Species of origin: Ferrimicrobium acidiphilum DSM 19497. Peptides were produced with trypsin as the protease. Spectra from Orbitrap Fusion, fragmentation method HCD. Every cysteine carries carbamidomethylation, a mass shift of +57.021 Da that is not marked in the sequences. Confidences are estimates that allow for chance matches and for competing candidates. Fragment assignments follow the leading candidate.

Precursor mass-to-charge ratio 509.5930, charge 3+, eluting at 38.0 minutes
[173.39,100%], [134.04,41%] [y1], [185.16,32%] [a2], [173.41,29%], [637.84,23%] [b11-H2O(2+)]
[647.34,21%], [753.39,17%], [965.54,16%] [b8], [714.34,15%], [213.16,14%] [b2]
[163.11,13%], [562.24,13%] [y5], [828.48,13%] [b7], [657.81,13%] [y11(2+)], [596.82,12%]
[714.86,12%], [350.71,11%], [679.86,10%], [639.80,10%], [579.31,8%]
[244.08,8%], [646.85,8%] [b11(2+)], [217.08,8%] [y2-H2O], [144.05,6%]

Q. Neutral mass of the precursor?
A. 1525.757 Da, i.e. (m/z − 1.00728) × 3.

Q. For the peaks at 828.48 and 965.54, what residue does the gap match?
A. For a gap of 137.06, the match is histidine (H), with residue mass 137.06.

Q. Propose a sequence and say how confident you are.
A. VLFAHFLHPETTD - almost certain, 99%